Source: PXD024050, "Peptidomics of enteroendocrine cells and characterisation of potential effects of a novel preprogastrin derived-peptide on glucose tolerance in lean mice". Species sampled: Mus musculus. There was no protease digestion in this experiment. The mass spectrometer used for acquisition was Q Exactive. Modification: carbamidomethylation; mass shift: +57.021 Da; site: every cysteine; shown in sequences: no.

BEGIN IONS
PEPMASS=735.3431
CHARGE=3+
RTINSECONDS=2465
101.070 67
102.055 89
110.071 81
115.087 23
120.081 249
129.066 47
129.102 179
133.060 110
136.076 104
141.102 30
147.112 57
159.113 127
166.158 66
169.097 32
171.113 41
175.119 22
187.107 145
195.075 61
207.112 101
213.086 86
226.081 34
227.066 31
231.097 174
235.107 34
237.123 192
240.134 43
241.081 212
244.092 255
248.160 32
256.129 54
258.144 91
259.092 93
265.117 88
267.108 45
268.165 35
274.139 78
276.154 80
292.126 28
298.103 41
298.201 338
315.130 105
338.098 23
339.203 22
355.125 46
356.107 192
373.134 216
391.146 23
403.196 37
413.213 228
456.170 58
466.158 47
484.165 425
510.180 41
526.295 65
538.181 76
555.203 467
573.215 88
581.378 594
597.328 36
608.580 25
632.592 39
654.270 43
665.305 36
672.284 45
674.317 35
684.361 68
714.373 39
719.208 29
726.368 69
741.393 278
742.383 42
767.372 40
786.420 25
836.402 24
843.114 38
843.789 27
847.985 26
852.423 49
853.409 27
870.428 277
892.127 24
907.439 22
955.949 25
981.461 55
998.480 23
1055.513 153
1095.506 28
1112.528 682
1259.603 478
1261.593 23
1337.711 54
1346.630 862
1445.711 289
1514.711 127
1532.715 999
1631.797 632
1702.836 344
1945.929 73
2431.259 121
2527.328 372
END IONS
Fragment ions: 147.112 -> y1 +K, 276.154 -> y2 +E, 413.213 -> y3 +H, 207.112 -> y3²⁺, 526.295 -> y4 +L, 597.328 -> y5 +A, 684.361 -> y6 +S, 741.393 -> y7 +G, 870.428 -> y8 +E, 998.480 -> y9 +Q, 1055.513 -> y10 +G, 1112.528 -> y11 +G, 1259.603 -> y12 +F, 1346.630 -> y13 +S, 1445.711 -> y14 +V, 1532.715 -> y15 +S, 1631.797 -> y16 +V, 1702.836 -> y17 +A, 1945.929 -> y19 +DQ, 259.092 -> b2 +EE, 573.215 -> b5 +DQA, 672.284 -> b6 +V, 129.102 -> y1-H2O, 258.144 -> y2-H2O, 852.423 -> y8-H2O, 853.409 -> y8-NH3, 981.461 -> y9-NH3, 1095.506 -> y11-NH3, 665.305 -> y13-NH3²⁺, 1514.711 -> y15-H2O, 907.439 -> y18-NH3²⁺, 241.081 -> b2-H2O, 356.107 -> b3-H2O, 484.165 -> b4-H2O, 555.203 -> b5-H2O, 654.270 -> b6-H2O, 102.055 -> a1, 231.097 -> a2, 159.113 -> int VS-CO, 169.097 -> int VS-H2O, 171.113 -> int AV, 187.107 -> int VS, 235.107 -> int SF, 244.092 -> int DQ, 256.129 -> int SVS-H2O, 267.108 -> int HE, 274.139 -> int SVS, 292.126 -> int SFG, 315.130 -> int DQA, 355.125 -> int EDQ-H2O, 373.134 -> int EDQ, 101.070 -> immonium Q, 110.071 -> immonium H, 120.081 -> immonium F
Top candidate: EEDQAVSVSFGGQEGSALHEK
How sure: firm
Lower-ranked matches: n/a
Molecular formula: C92H142N26O37
Theoretical neutral mass: 2203.0029 Da
Intensity explained: 74%
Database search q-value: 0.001
From protein: Alpha-defensin 22 (Defa22, Q8C1N8)
Location: 37-57
Taxon: Mus musculus